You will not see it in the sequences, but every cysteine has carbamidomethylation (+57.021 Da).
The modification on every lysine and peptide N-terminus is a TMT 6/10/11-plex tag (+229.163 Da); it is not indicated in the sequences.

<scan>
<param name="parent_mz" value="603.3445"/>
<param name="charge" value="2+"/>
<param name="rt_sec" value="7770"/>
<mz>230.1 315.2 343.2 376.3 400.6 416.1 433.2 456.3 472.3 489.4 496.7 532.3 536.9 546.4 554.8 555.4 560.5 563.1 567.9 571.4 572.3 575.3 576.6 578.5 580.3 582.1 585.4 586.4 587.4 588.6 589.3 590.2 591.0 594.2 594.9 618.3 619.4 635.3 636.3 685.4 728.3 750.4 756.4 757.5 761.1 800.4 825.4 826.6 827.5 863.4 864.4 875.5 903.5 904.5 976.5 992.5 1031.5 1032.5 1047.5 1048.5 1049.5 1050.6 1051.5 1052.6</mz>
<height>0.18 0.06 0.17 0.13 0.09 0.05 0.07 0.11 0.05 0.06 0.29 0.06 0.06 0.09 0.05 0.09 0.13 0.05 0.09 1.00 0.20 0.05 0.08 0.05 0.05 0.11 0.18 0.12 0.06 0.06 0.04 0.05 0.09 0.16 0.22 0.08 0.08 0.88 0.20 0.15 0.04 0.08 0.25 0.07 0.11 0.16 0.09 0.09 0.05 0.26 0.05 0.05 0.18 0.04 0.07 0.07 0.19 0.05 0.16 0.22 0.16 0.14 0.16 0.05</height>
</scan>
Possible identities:
* LLDNAFQR	99%
Mods: only the fixed ones; Formula: C51[13C]4H89N14[15N]O15; Calculated monoisotopic mass: 1204.6767 Da; Intensity explained: 50%; Cleavages seen: 7 of 7; Species: Mus musculus
Peak assignments: 635.3: y5, 750.4: y6, 863.4: y7, 343.2: b1, 456.3: b2, 571.4: b3, 685.4: b4, 756.4: b5, 903.5: b6, 1031.5: b7, 433.2: y3-NH3, 618.3: y5-NH3, 315.2: a1, 875.5: a6, 594.2: p-H2O++, 572.3: b3 13C, 636.3: y5 13C, 757.5: b5 13C, 864.4: y7 13C, 904.5: b6 13C, 1032.5: b7 13C

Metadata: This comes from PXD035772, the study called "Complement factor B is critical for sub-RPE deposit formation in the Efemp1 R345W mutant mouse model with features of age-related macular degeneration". Organism(s): Mus musculus. Proteins were digested with trypsin. Note that the data were acquired on Orbitrap Fusion Lumos with CID fragmentation. Fragment m/z values are accurate only to about 0.5.